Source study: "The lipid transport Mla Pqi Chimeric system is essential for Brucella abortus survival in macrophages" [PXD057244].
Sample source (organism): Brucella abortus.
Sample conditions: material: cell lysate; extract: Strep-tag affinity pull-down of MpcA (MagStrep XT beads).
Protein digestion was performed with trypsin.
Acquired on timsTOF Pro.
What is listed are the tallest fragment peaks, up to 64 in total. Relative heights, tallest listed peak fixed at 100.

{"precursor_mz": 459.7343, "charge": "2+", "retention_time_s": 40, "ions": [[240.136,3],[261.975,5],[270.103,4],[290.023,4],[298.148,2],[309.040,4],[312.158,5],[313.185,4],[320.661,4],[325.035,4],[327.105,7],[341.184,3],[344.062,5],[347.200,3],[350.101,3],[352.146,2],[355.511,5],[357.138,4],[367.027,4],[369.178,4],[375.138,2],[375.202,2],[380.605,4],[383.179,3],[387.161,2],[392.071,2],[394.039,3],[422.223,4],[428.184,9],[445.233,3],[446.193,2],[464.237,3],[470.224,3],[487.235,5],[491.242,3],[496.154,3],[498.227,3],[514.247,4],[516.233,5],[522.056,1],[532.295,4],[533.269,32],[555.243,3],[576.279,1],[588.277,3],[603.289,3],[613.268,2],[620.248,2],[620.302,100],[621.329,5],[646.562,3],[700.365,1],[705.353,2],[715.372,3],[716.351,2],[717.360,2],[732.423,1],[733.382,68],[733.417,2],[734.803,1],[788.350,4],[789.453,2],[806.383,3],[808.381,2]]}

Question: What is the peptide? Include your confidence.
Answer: GQISGTEAR
Confidence in the match: secure

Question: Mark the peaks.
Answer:
- 375.20: y(3)
- 533.27: y(5)
- 620.30: y(6)
- 733.38: y(7)
- 516.23: y(5)-NH3
- 715.37: y(7)-H2O
- 716.35: y(7)-NH3
- 422.22: y(8)-H2O^2+
- 369.18: b(4)-NH3

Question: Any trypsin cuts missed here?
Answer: Zero.

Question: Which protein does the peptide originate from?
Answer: Elongation factor G (fusA, Q57CQ5), residues 631 to 639.

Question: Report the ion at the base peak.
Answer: For m/z 620.302, the assignment is y(6): the last 6 residues (SGTEAR), charge 1+.